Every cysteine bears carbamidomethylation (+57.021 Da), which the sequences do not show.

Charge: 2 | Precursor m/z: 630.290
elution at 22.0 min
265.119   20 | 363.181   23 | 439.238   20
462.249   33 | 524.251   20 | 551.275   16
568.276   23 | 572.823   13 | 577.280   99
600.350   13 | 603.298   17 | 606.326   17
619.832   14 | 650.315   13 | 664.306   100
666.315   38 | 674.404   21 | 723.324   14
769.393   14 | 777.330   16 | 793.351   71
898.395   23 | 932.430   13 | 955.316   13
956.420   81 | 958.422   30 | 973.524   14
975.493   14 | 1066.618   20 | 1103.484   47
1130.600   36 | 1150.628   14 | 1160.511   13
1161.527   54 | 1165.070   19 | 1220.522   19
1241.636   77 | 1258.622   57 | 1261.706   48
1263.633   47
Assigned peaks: 363.181 = y3 +MGR, 462.249 = y4 +V, 577.280 = y5 +D, 664.306 = y6 +S, 793.351 = y7 +E, 956.420 = y8 +Y, 1103.484 = y9 +F, 1160.511 = y10 +G
Likeliest peptide: VGFYESDVMGR (99%)
Mods: none | Chemical formula: C55H82N14O18S | Calculated monoisotopic mass: 1258.5652 Da | From protein: Alpha-2-macroglobulin (A2M, P01023) | Location: 705-715 | Taxon: Homo sapiens | Observed mass: 1258.565 Da | Order not shown by the fragments: M9-R11

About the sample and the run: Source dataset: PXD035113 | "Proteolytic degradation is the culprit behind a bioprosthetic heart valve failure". Sample source (organism): Homo sapiens. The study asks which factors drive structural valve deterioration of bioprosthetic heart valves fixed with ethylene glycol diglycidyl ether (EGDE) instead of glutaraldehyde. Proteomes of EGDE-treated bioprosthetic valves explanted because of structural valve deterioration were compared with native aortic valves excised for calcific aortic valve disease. Protein cleavage by trypsin. Instrument for these spectra: maXis.